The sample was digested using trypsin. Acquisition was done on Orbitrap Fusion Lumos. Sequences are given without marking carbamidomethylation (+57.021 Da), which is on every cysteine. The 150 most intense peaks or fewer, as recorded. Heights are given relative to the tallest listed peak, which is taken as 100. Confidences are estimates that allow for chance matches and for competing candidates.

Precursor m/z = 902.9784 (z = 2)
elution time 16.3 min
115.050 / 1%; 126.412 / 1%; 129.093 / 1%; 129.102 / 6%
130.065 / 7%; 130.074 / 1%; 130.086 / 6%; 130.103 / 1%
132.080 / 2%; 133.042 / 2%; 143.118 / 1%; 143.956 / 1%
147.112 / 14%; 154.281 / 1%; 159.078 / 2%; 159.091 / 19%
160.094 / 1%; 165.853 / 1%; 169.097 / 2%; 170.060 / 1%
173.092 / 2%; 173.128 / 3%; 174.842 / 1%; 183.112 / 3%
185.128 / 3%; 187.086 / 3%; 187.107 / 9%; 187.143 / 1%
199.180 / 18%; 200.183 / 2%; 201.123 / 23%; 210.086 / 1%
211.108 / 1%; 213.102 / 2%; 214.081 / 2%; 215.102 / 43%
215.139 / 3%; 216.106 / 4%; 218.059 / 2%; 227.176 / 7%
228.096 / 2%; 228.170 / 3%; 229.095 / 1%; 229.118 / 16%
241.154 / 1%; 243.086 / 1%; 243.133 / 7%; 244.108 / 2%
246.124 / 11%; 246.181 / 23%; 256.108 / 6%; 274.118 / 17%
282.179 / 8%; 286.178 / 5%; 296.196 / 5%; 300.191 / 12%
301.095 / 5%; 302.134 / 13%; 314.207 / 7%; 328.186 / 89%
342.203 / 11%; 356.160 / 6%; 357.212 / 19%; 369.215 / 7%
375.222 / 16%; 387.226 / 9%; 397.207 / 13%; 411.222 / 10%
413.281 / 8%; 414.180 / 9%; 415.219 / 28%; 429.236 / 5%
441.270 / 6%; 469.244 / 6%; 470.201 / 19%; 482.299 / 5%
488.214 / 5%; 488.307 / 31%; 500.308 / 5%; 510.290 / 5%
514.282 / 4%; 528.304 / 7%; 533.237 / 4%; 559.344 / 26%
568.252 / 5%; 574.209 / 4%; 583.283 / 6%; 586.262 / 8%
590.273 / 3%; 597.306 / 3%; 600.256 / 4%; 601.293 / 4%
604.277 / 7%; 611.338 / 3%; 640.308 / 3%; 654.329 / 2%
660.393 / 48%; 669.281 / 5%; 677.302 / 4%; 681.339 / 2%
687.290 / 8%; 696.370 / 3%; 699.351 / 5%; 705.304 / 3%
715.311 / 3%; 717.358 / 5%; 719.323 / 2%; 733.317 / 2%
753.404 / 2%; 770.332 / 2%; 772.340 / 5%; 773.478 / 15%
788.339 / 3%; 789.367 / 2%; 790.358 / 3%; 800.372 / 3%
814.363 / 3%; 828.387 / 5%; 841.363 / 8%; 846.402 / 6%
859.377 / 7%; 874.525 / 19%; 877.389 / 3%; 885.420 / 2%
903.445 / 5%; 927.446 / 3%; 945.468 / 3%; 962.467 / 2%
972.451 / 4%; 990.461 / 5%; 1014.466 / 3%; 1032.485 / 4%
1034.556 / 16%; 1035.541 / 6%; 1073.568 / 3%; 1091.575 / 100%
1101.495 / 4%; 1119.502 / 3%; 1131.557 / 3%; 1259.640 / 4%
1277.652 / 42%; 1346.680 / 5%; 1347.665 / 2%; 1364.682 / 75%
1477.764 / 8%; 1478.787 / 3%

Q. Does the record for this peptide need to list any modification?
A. None to report.

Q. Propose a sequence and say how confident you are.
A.
* VDIISWGCTITALEVK: 99%

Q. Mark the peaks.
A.
  129.102 y1-H2O
  130.086 y1-NH3
  133.042 imm(C(cam))
  147.112 y1
  159.091 imm(W)
  160.094 imm(W) M+1
  173.092 internal-TA
  173.128 internal-IS-CO
  183.112 internal-IS-H2O
  185.128 internal-AL
  187.107 a2
  187.143 internal-TI-CO
  199.180 internal-II-CO
  200.183 internal-II-CO M+1
  201.123 internal-IS
  215.102 b2
  215.139 internal-TI
  216.106 b2 M+1
  218.059 internal-GC
  227.176 internal-II
  228.170 y2-H2O
  229.118 internal-DI
  243.133 internal-LE
  244.108 internal-WG
  246.124 internal-SW-CO
  246.181 y2
  256.108 internal-SW-H2O
  274.118 internal-SW
  286.178 internal-ITA
  296.196 internal-IIS-H2O
  300.191 a3
  314.207 internal-IIS
  328.186 b3
  342.203 internal-DII
  357.212 y3-H2O
  375.222 y3
  387.226 internal-TITA
  415.219 internal-TALE
  429.236 internal-DIIS
  441.270 b4
  488.307 y4
  500.308 a5
  510.290 b5-H2O
  528.304 b5
  559.344 y5
  660.393 y6
  696.370 b6-H2O
  773.478 y7
  874.525 y8
  1014.466 b9-H2O
  1032.485 b9
  1034.556 y9
  1073.568 y10-H2O
  1091.575 y10
  1259.640 y11-H2O
  1277.652 y11
  1346.680 y12-H2O
  1347.665 y12-NH3
  1364.682 y12
  1477.764 y13

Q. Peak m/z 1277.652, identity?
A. m/z 1277.652 represents y11, namely the last 11 residues (WGCTITALEVK), charge 1+.